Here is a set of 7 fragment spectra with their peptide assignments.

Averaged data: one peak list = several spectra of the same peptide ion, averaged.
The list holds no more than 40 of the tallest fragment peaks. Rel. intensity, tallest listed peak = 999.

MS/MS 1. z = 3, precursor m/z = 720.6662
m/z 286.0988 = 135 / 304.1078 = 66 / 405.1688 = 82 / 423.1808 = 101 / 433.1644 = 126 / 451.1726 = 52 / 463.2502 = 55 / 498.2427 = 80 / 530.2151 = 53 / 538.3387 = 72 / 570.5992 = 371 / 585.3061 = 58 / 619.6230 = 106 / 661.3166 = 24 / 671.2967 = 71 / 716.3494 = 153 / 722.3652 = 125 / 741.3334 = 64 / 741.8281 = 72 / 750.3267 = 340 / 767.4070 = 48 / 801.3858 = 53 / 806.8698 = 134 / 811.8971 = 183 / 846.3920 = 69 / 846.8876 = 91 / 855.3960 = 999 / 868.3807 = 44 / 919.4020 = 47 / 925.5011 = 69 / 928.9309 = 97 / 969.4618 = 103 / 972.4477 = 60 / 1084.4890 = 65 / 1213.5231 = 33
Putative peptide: ESSFPLGTQEDSDNDHLLR, 0.99
Labelled peaks: b3-H2O (286.0988), b3 (304.1078), a4 (423.1808), b4-H2O (433.1644), b4 (451.1726), b5-H2O (530.2151), y4 (538.3387), y16+++ (619.6230), b6 (661.3166), y11++ (671.2967), y13-H2O++ (741.3334), y13-H2O++ iso1 (741.8281), y13++ (750.3267), y6 (767.4070), y14++ (806.8698), y15-H2O++ (846.3920), y15-NH3++ (846.8876), y15++ (855.3960), y16++ (928.9309), y8 (969.4618), y17++ (972.4477), y9 (1084.4890), y10 (1213.5231)

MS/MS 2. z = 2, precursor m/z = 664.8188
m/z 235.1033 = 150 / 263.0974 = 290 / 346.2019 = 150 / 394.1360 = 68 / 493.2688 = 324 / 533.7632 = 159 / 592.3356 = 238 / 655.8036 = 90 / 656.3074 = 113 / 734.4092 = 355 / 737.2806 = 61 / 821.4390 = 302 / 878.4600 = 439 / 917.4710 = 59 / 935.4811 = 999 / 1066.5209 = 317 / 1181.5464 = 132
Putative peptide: FDMGGSAAVFGAAK, 0.99
Labelled peaks: a2 (235.1033), b2 (263.0974), y4 (346.2019), b3 (394.1360), y5 (493.2688), y12++ (533.7632), y6 (592.3356), parent-H2O++ (655.8036), parent-H2O++ iso1 (656.3074), y8 (734.4092), b8 (737.2806), y9 (821.4390), y10 (878.4600), y11-H2O (917.4710), y11 (935.4811), y12 (1066.5209), y13 (1181.5464)

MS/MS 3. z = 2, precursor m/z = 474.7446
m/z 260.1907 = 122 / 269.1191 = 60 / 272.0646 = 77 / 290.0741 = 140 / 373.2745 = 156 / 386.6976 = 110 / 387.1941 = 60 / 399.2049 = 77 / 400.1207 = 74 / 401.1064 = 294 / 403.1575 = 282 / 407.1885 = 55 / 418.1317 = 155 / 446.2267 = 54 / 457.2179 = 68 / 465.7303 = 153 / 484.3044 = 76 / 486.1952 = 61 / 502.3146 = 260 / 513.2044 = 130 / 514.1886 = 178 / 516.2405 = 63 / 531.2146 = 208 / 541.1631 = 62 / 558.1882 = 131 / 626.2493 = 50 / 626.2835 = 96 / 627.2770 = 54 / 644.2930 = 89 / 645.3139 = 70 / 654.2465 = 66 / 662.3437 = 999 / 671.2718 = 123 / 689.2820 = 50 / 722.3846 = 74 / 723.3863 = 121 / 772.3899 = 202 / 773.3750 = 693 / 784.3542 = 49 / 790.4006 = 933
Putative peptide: GTQC(cam)ELIK, 0.99
Labelled peaks: y2 (260.1907), b3-H2O (269.1191), internal-C(cam)E-H2O (272.0646), internal-C(cam)E (290.0741), y3 (373.2745), y6-H2O++ (386.6976), y6-NH3++ (387.1941), internal-QC(cam)E-H2O (400.1207), internal-C(cam)EL (403.1575), internal-QC(cam)E (418.1317), y7++ (446.2267), parent-H2O++ (465.7303), y4-H2O (484.3044), y4 (502.3146), internal-C(cam)ELI (516.2405), internal-QC(cam)EL (531.2146), b5-H2O (558.1882), y5-NH3 (645.3139), y5 (662.3437), b6-H2O (671.2718), b6 (689.2820), y6-H2O (772.3899), y6-NH3 (773.3750), b7-H2O (784.3542), y6 (790.4006)

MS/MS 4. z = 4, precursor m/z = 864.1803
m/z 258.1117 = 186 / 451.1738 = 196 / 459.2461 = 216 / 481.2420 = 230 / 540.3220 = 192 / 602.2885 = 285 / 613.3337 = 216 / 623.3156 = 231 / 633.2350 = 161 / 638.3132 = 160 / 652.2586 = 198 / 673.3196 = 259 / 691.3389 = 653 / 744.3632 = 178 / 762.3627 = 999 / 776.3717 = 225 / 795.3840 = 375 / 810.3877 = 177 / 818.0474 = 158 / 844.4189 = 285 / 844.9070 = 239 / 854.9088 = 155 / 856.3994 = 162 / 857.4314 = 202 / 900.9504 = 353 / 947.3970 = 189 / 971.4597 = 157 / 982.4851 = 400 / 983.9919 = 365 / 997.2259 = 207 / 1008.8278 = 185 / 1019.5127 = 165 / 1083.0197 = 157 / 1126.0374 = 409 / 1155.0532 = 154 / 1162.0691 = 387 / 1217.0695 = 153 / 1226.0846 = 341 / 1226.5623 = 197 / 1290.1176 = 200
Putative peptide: FQSSAVAALQEASEAYLVGLFEDTNLC(cam)AIHAK, 0.90
Labelled peaks: b2-H2O (258.1117), internal-SEAY (451.1738), b6-H2O (602.2885), b7-H2O (673.3196), b7 (691.3389), b8-H2O (744.3632), b8 (762.3627), y7-NH3 (795.3840), y15++ (844.4189), y15++ iso1 (844.9070), b9-H2O (857.4314), y16++ (900.9504), y17++ (982.4851), y20++ (1126.0374), y22-H2O++ (1217.0695), y22++ (1226.0846), y23++ (1290.1176)

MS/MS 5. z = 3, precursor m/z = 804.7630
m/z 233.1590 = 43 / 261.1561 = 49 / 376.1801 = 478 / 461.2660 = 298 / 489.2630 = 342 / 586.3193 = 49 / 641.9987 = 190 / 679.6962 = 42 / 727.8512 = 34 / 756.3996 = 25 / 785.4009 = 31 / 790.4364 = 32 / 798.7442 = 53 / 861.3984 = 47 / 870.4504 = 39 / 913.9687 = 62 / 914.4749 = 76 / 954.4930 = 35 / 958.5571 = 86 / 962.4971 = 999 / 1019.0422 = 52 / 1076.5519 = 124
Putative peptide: FLDIPSC(cam)GTVNIHPSLLPLYR, 0.90
Labelled peaks: a2 (233.1590), b2 (261.1561), b3 (376.1801), a4 (461.2660), b4 (489.2630), b5 (586.3193), y18+++ (679.6962), b13++ (727.8512), y14++ (790.4364), parent-H2O+++ (798.7442), y15++ (870.4504), y16++ (913.9687), y16++ iso1 (914.4749), y8 (958.5571), y17++ (962.4971), y18++ (1019.0422), y19++ (1076.5519)

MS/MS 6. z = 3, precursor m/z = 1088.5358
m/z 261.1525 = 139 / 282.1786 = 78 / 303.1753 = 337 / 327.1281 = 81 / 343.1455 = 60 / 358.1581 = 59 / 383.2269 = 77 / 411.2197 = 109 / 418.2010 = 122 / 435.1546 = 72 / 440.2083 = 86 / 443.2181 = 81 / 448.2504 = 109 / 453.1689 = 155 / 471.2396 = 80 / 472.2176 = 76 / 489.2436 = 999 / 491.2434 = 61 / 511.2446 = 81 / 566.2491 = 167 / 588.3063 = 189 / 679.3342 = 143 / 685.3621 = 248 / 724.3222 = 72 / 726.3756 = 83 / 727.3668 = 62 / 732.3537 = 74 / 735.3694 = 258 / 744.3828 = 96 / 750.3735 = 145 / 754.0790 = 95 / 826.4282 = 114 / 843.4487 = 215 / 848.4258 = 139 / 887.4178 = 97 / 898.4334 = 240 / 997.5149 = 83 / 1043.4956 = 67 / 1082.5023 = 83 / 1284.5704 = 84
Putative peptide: EAHDIIAYSFDQGVNILDTAEIYPVPMNK, 0.90
Labelled peaks: y2 (261.1525), internal-PMN (343.1455), b4-H2O (435.1546), b4 (453.1689), y4-H2O (471.2396), y4-NH3 (472.2176), y4 (489.2436), b5 (566.2491), y5 (588.3063), b6 (679.3342), y6 (685.3621), b13++ (724.3222), b7-H2O (732.3537), b7 (750.3735), y7 (848.4258), b16++ (887.4178)

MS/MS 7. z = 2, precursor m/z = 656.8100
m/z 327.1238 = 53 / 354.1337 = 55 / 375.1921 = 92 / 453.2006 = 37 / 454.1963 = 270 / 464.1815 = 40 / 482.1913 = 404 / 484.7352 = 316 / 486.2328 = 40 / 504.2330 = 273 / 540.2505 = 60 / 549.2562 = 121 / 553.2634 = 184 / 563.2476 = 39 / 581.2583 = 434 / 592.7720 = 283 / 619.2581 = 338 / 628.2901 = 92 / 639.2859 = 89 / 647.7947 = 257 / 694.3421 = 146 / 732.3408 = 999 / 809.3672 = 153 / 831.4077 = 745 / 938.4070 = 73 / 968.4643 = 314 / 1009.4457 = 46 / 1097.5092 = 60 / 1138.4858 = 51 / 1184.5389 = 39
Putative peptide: GASEHVLDEAER, 0.99
Labelled peaks: b4-H2O (327.1238), internal-SEH (354.1337), y3 (375.1921), internal-SEHV (453.2006), a5 (454.1963), b5-H2O (464.1815), b5 (482.1913), y8++ (484.7352), y4 (504.2330), y9-H2O++ (540.2505), y9++ (549.2562), a6 (553.2634), b6-H2O (563.2476), b6 (581.2583), y10++ (592.7720), y5 (619.2581), y11++ (628.2901), parent-H2O++ (647.7947), b7 (694.3421), y6 (732.3408), b8 (809.3672), y7 (831.4077), b9 (938.4070), y8 (968.4643), b10 (1009.4457), y9 (1097.5092), b11 (1138.4858), y10 (1184.5389)

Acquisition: Biological source: Zea mays. Peptides were fragmented with CID.